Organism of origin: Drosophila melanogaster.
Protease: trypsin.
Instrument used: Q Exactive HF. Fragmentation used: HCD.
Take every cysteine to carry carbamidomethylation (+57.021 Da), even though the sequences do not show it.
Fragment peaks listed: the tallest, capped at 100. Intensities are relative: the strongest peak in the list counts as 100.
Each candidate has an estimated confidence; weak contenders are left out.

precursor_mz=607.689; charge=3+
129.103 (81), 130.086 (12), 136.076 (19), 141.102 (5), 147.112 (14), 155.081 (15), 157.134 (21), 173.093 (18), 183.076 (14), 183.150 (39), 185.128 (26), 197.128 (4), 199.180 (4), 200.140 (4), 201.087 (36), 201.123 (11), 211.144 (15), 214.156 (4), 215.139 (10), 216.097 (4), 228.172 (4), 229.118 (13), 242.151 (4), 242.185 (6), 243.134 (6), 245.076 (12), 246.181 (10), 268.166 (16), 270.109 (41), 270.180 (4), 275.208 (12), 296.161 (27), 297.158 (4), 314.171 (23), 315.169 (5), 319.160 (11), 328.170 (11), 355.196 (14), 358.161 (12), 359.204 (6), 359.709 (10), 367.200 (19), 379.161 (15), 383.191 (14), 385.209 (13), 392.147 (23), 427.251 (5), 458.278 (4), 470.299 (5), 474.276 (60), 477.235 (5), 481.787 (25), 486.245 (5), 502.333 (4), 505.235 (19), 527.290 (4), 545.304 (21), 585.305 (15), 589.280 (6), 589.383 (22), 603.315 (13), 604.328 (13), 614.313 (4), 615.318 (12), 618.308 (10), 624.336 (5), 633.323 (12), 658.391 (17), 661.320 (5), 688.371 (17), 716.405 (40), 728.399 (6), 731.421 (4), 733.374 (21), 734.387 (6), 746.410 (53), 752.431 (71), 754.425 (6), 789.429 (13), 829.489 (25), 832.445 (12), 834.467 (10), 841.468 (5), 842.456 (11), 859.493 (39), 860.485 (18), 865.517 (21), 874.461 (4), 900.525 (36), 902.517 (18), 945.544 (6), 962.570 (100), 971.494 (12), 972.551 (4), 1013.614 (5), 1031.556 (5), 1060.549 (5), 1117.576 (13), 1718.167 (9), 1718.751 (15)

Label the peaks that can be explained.
y1 +K (147.112), y2 +K (275.208), y4 +QV (502.333), y6 +YS (752.431), y7 +I (865.517), y8 +P (962.570), y8(2+) (481.787), b2 +IK (242.185), b4 +LD (470.299), b6 +EF (746.410), b7 +L (859.493), y1-18 (129.103), y1-17 (130.086), y8-17 (945.544), b6-18 (728.399), b7-18 (841.468), b7-17 (842.456), internal-SQV-18 (297.158), internal-SQV (315.169), internal-LDE (358.161), internal-YSQ (379.161), internal-DEF (392.147), internal-PIYSQV (688.371), imm Y (136.076)

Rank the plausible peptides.
IKLDEFLPIYSQVKK (very strong, 99%)
Probable co-eluting peptide: ALELMLSVPSR (2+), giving b2 (185.128), b3 (314.171), y3 (359.204), y5 (545.304), y6 (658.391), y7 (789.429), y8 (902.517), y9 (1031.556)